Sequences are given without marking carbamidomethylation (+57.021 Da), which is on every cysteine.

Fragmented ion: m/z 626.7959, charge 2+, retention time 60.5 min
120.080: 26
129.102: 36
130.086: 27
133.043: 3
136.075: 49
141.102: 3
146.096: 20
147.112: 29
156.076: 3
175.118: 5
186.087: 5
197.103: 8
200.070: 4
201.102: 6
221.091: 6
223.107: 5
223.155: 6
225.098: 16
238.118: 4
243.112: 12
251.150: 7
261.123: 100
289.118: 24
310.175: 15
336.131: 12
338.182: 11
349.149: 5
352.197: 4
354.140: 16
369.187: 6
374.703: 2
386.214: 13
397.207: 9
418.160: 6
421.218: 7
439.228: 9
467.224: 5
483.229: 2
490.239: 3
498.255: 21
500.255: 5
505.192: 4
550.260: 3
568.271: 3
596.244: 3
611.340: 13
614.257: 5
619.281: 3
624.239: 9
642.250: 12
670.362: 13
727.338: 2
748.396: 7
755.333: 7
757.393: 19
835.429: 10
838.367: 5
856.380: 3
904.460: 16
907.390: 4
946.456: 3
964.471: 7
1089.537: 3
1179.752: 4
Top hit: [+26.0157]-DFESHITSYK (confidence 85%)
Precursor mass error: +0.1 ppm | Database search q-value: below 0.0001 | Residues whose order the peaks leave open: D1-F2
Peak assignments:
- y1 +K, 147.112
- y2 +Y, 310.175
- y3 +S, 397.207
- y4 +T, 498.255
- y5 +I, 611.340
- y6 +H, 748.396
- y6^2, 374.703
- y7 +S, 835.429
- y8 +E, 964.471
- b2 +[+26.0157]-DF, 289.118
- b3 +E, 418.160
- b4 +S, 505.192
- b5 +H, 642.250
- b6 +I, 755.333
- b7 +T, 856.380
- y1-H2O, 129.102
- y1-NH3, 130.086
- y8-H2O, 946.456
- b5-H2O, 624.239
- b7-H2O, 838.367
- a2, 261.123
- a5, 614.257
- a6, 727.338
- internal-SH-CO, 197.103
- internal-HI-CO, 223.155
- internal-SH, 225.098
- internal-HI, 251.150
- internal-ESH-H2O, 336.131
- internal-SHI, 338.182
- internal-HIT, 352.197
- internal-ESH, 354.140
- internal-SHIT, 439.228
- internal-ESHI, 467.224
- immonium F, 120.080
- immonium Y, 136.075

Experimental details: Organism: Homo sapiens. The proteins were cleaved with trypsin. How were the spectra acquired? On Q Exactive HF, using HCD.